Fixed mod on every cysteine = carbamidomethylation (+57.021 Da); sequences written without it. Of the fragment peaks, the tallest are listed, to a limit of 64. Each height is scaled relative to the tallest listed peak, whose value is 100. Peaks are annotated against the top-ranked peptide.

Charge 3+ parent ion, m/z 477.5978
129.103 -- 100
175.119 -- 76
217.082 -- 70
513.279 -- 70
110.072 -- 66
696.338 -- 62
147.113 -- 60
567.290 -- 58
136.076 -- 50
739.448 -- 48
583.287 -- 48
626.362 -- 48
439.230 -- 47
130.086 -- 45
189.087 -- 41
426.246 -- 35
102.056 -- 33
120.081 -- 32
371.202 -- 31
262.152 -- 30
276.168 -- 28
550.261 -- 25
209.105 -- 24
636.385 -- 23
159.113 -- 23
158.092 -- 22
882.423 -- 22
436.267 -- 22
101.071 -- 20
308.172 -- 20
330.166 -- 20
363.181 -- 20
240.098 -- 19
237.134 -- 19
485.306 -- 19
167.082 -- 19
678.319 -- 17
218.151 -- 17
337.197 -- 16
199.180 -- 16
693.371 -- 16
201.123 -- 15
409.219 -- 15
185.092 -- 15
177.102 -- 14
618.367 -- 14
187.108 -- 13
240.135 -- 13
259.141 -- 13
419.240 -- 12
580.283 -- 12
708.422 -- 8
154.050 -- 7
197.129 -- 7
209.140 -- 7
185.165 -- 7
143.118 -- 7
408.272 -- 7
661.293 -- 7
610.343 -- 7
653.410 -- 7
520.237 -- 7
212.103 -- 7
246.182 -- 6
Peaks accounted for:
175.119,y1
110.072,imm. H
696.338,y5
567.290,y4
136.076,imm. Y
439.230,y3
102.056,imm. E
276.168,y2
550.261,y4-NH3
636.385,b6
158.092,y1-NH3
882.423,y7
436.267,b4
101.071,imm. Q
308.172,internal AHV
678.319,y5-H2O
337.197,b3
618.367,b6-H2O
259.141,y2-NH3
419.240,b4-NH3
408.272,a4
520.237,internal VEQY
Proposed peptides:
#1 KAHVLSVEQYTR 99%
PTMs: none
Formula: C63H103N19O19
Error: +2.7 ppm
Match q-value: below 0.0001
Protein's organism: Neurospora crassa
Order not shown by the fragments: K1-H3

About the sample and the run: The specimen is from Neurospora crassa. Experimental condition: strain: FGSC 2489; genotype: wild type; medium: Vogel's salts, pre-grown on 2% sucrose; treatment: D-galacturonic acid + L-rhamnose; dose: 1 mM each; time: 2 minute. Enzyme: trypsin. Acquired on Q Exactive.